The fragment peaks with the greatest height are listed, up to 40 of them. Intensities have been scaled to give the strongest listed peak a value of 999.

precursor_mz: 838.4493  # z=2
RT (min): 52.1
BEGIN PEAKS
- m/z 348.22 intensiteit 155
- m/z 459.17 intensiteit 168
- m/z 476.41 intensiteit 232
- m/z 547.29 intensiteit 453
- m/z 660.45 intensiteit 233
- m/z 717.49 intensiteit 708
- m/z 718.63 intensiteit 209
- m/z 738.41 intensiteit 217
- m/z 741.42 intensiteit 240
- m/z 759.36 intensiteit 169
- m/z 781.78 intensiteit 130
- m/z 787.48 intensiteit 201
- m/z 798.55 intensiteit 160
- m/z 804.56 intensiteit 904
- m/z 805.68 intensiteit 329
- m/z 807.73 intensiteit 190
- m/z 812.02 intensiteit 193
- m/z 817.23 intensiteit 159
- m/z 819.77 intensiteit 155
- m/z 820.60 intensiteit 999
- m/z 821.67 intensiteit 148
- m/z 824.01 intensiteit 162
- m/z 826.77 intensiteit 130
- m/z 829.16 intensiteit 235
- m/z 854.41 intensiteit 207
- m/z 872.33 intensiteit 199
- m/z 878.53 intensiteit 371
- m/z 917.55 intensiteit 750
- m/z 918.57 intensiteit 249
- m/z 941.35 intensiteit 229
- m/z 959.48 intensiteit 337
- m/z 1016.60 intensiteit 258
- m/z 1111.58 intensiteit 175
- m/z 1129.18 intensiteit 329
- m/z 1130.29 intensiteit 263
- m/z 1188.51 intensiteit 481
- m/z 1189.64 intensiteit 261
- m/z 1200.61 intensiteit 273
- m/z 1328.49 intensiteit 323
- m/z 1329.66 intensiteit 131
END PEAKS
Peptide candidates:
- SLSSLGDVISGLAQNSK	99%
PTMs: none | Molecular formula: C70H122N20O27 | Theoretical neutral mass: 1674.8788 Da | Share of listed intensity explained: 67% | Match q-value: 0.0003 | Species: Trypanosoma brucei | Measured neutral mass: 1674.884 Da | Order taken from the database: S1-L2, S3-L5, G6-V8, G11-L12, N15-K17
Assignments: 348.22 = y3, 459.17 = y4-NH3 or y9++, 476.41 = y4, 547.29 = y5, 660.45 = y6 or b7, 717.49 = y7, 718.63 = y7 13C, 738.41 = y15++, 741.42 = b8-H2O, 759.36 = b8, 787.48 = y8-NH3, 804.56 = y8, 805.68 = y8 13C, 854.41 = b9-H2O, 872.33 = b9, 917.55 = y9, 918.57 = y9 13C, 959.48 = b10, 1016.60 = y10 or b11, 1111.58 = b12-H2O, 1188.51 = y12, 1189.64 = y12 13C, 1200.61 = b13, 1328.49 = b14, 1329.66 = b14 13C

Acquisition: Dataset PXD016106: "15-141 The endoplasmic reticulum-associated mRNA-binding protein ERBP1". The sample was prepared from Trypanosoma brucei. Sample conditions: material: bloodstream-form cells, affinity-purified protein complexes; extract: tandem affinity purification eluate. Cleavage enzyme: trypsin. Spectra from LTQ Orbitrap, fragmentation method CID. MS2 resolution: low (0.5 m/z tolerance).